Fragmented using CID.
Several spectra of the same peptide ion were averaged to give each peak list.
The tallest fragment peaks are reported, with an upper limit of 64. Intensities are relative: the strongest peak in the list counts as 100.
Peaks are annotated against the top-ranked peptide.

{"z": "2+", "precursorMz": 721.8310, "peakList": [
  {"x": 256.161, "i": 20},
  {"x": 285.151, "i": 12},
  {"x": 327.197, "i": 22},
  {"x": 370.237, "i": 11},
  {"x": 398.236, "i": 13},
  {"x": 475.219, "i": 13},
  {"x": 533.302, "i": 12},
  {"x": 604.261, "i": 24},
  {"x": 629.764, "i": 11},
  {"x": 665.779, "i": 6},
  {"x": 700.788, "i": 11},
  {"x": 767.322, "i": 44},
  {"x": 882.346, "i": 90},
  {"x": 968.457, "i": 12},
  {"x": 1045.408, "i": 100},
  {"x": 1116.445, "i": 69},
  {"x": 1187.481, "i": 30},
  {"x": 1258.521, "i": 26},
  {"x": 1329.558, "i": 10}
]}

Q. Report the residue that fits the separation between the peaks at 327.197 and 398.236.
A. Subtraction gives 71.039, which matches the residue mass of alanine (A) (71.037).

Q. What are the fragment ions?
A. 475.219 [y4]; 604.261 [y5 +E]; 767.322 [y6 +Y]; 882.346 [y7 +D]; 1045.408 [y8 +Y]; 1116.445 [y9 +A]; 1187.481 [y10 +A]; 1258.521 [y11 +A]; 629.764 [y11^2]; 1329.558 [y12 +A]; 256.161 [b3 +IAA]; 327.197 [b4 +A]; 398.236 [b5 +A]; 370.237 [a5]; 285.151 [int(AAAA)]

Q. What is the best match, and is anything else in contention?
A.
  IAAAAYDYENDAR	0.99

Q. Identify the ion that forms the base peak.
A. Peak at m/z 1045.408, assigned y8: the last 8 residues (YDYENDAR), charge 1+.

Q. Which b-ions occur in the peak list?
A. b3, b4 and b5.

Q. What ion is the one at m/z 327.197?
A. At m/z 327.197 the ion is b4, which denotes the first 4 residues (IAAA), charge 1+.